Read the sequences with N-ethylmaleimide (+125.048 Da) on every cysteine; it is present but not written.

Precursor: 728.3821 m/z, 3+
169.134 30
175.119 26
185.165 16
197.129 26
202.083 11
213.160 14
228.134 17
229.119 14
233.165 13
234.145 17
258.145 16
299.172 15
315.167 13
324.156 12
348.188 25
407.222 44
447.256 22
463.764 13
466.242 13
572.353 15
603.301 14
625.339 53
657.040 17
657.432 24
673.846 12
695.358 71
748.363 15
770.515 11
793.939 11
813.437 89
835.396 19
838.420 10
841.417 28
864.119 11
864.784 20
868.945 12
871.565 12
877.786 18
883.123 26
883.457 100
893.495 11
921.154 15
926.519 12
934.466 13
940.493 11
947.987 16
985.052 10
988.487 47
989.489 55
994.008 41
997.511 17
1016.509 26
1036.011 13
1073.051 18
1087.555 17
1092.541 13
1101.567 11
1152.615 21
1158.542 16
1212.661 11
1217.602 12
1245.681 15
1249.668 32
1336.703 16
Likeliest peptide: VPPFGSYVSPPEIPLHYQR
Probability: 99%
Next best: none in contention
Formula: C104H151N25O27; Calculated monoisotopic mass: 2182.1211 Da; Intensity explained: 38%; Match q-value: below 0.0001; Precursor neutral mass: 2182.124 Da; Stretches of unproven order: P3-Y7, P11-E12, P14-L15, Y17-Q18
Matched peaks: a2 = 169.13; y1 = 175.12; b2 = 197.13; internal PPE = 324.16; y6^2 = 407.22; y7^2 = 463.76; y3 = 466.24; y4 = 603.30; y10^2 = 625.34; y18^3 = 695.36; b7 = 748.36; y6 = 813.44; y7 = 926.52; b9 = 934.47; y17^2 = 994.01; y9 = 1152.62; y10 = 1249.67; y11 = 1336.70

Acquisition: Sample organism: Drosophila melanogaster. Sample conditions: strain: S2R+; material: cells; genotype: control knockdown (lacZ dsRNA). Digestion: trypsin. Measured on Q Exactive Plus (HCD).